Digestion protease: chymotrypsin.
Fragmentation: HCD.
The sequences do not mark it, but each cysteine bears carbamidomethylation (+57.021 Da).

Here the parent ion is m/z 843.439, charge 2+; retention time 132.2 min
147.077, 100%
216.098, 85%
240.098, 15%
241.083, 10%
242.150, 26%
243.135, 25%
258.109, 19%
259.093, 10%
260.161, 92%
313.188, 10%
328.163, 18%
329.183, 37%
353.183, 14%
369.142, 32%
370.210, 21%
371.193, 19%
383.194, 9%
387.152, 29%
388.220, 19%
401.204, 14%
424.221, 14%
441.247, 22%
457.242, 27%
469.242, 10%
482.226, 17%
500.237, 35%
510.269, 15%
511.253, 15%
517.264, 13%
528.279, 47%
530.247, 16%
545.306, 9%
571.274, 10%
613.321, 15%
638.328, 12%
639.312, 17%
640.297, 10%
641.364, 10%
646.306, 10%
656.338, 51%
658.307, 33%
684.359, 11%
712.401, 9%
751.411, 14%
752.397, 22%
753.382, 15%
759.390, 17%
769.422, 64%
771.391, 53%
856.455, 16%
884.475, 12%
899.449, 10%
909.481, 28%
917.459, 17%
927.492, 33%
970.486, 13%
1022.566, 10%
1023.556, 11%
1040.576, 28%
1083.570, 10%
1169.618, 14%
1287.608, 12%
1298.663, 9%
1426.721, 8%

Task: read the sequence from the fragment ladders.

At charge 2+, a precursor m/z of 843.439 gives a neutral mass of 1684.863 Da.

In the y series, reading runs from the C-terminus and begins at water plus a proton (19.018):
y1 147.077: +128.059 = Q
y2 260.161: +113.084 = L/I
y3 388.220: +128.059 = Q
y4 517.264: +129.044 = E
y5 646.306: +129.042 = E
y6 759.390: +113.084 = L/I
y8 917.459: +158.069 = maybe A + S, or G + T; order not shown
MH+ minus the last y ion: 768.41 = a stretch that the mass alone does not identify

b series, N-terminal end first, starting from the mass of a proton (1.007):
b2 216.098: +215.091 = maybe N + T, or Q + S; order not shown
b3 329.183: +113.085 = L/I
b4 457.242: +128.059 = Q
b5 528.279: +71.037 = A
b6 656.338: +128.059 = Q
b7 769.422: +113.084 = L/I
b8 856.455: +87.033 = S
b9 927.492: +71.037 = A
b10 1040.576: +113.084 = L/I
b11 1169.618: +129.042 = E
b12 1298.663: +129.045 = E
b13 1426.721: +128.058 = Q
Step from the final b ion to the whole peptide (MH+ - H2O): 241.14 = maybe L/I + Q; order not shown

Together the steps give <gap 215.091>LQAQLSALEEQLQ, with each open stretch written as its mass. Mass does not tell L from I, so L stands for either.

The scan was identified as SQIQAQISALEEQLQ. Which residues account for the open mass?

The gap of 215.091 is SQ, calculated 215.091.
Its calculated mass is 1684.863 Da, and the precursor gives 1684.863.

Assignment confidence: very strong
Ions assigned:
y1 147.08
y2 260.16
b2 216.10
b7 769.42
b6 656.34
b5 528.28
b3 329.18
y4-NH3 500.24
b9 927.49
internal EEQ-H2O 369.14
internal EEQ 387.15
b9-H2O 909.48
b10 1040.58
b4 457.24
y2-H2O 242.15
y2-NH3 243.14
internal QIQA 441.25
b7-NH3 752.40
y3-H2O 370.21
y3 388.22
y3-NH3 371.19
internal EQ 258.11
internal QAQ 328.16
y8 917.46
y6 759.39
b6-NH3 639.31
b8 856.46
b5-H2O 510.27
b5-NH3 511.25
internal EQ-H2O 240.10
b7-H2O 751.41
internal SALE 401.20
b11 1169.62
y4 517.26
b6-H2O 638.33
b10-NH3 1023.56
y8-H2O 899.45
internal EE 259.09
y5 646.31
internal EE-H2O 241.08
internal IQA 313.19
b10-H2O 1022.57
b12 1298.66
b13 1426.72